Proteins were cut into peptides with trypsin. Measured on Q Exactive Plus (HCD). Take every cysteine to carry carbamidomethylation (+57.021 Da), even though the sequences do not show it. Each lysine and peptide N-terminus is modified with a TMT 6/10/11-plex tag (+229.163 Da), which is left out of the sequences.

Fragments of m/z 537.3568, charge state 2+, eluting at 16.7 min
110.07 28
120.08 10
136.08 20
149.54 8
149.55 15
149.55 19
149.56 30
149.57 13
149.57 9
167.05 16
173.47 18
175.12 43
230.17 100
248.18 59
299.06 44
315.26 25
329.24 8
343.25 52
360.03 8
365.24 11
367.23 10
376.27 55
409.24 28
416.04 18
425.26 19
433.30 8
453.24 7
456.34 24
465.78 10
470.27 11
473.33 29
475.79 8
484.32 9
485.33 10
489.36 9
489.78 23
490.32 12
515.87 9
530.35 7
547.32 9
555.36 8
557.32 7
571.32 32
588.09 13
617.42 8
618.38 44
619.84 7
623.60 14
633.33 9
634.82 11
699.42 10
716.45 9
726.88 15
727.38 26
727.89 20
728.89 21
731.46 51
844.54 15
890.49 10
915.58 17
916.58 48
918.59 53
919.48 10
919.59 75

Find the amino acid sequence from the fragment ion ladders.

The uncharged mass of the precursor at m/z 537.3568 (2+) is 1072.699 Da.

The y series is read from the C-terminus and starts from water plus a proton (19.018):
y1 376.27: +357.25 = K(+229.16)
y2 433.30: +57.03 = G
y3 490.32: +57.02 = G
y(n) 618.38: +128.06 = a gap (could be Q, or A + G, in either order)
y(n) 731.46: +113.08 = L/I
From the final y ion to the whole peptide (MH+): 342.25 = L/I with the terminal +229.16

b fragments, read from the N-terminus, starting with one proton (1.007):
b1 343.25: +342.24 = L/I with the terminal +229.16
b2 456.34: +113.09 = L/I

Reading, N- to C-terminus: LL<128.06>GGK (unresolved stretches are given as masses). Mass does not tell L from I, so L stands for either.

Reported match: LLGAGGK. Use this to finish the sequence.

GA weighs 128.059, for the gap of 128.06.
Total: 1072.701 Da calculated, 1072.699 Da from the precursor.

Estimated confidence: confident
Ion assignments: intact tag 230.17; a1 315.26; b1 343.25; y1 376.27; y2 433.30; b2 456.34; y3 490.32; y5 618.38; y6 731.46